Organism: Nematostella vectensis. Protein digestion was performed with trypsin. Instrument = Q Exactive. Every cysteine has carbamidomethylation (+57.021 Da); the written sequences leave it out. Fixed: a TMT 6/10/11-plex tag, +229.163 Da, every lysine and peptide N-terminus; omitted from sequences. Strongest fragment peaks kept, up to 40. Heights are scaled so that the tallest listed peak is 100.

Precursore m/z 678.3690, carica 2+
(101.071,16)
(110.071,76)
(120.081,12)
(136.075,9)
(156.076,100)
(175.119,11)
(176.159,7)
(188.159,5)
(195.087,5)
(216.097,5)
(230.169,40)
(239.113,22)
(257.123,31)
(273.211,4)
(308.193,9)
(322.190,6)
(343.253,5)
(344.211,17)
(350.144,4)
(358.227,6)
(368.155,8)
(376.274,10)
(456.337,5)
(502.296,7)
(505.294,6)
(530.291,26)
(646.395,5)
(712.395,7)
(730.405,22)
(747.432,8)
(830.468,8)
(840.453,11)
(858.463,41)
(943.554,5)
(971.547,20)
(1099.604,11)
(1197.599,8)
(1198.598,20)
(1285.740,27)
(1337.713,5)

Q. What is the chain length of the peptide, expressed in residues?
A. 9 amino acid residues.

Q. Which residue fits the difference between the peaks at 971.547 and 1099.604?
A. Delta = 128.057; match: glutamine (Q) (residue mass 128.059).

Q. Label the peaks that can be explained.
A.
m/z 156.076: y1 +H
m/z 257.123: y2 +T
m/z 344.211: b1 +N
m/z 530.291: b2 +W
m/z 730.405: b4 +LS
m/z 858.463: b5 +Q
m/z 971.547: b6 +L
m/z 1099.604: b7 +Q
m/z 239.113: y2-18
m/z 368.155: y3-17
m/z 712.395: b4-18
m/z 840.453: b5-18
m/z 502.296: a2
m/z 830.468: a5
m/z 943.554: a6
m/z 216.097: internal SQ
m/z 101.071: immonium Q
m/z 110.071: immonium H
m/z 230.169: tag ion

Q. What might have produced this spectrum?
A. NWLSQLQTH (99%)